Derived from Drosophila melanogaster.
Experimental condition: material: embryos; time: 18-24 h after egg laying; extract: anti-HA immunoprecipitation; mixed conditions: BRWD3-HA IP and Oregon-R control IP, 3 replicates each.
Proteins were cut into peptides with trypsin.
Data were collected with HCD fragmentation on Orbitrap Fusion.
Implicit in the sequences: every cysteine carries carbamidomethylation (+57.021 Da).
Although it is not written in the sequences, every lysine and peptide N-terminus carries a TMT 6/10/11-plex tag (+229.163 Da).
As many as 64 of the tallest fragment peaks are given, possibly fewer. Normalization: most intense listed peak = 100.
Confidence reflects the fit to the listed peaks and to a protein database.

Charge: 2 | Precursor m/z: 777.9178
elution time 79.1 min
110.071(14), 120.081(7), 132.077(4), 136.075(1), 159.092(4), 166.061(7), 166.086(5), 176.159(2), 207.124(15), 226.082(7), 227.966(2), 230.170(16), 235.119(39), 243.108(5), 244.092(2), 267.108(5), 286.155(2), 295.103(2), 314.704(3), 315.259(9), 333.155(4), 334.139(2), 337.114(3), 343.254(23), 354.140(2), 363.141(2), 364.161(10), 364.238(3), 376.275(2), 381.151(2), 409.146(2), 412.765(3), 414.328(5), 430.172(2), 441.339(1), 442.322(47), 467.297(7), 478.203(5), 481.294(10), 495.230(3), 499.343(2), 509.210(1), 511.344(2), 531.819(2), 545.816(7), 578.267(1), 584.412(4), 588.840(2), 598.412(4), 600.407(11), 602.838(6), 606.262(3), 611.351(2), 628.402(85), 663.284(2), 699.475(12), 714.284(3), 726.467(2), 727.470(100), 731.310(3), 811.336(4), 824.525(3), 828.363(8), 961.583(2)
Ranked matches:
1. LVWVPHENQGF | 99%
Calculated mass: 1553.8194 Da | Intensity explained: 88% | Cleavages seen: 9 of 10 | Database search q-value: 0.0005 | Precursor neutral mass: 1553.821 Da | Order not fixed by the main ion series: Q9-G10
Peaks accounted for: 110.071: immonium H, 120.081: immonium F, 159.092: immonium W, 166.086: y1, 207.124: internal-PH-CO, 226.082: internal-EN-H2O, 230.170: whole tag, 235.119: internal-PH, 243.108: internal-NQ, 244.092: internal-EN, 267.108: internal-HE, 286.155: internal-VW, 315.259: a1, 333.155: y3-H2O, 334.139: y3-NH3, 343.254: b1, 363.141: internal-HEN-H2O, 364.161: internal-PHE, 381.151: internal-HEN, 414.328: a2, 442.322: b2, 478.203: internal-PHEN, 481.294: b6^2+, 509.210: internal-HENQ, 545.816: b7^2+, 600.407: a3, 602.838: b8^2+, 606.262: internal-PHENQ, 628.402: b3, 663.284: internal-PHENQG, 699.475: a4, 714.284: y6-NH3, 727.470: b4, 731.310: y6, 811.336: y7-NH3, 824.525: b5, 828.363: y7, 961.583: b6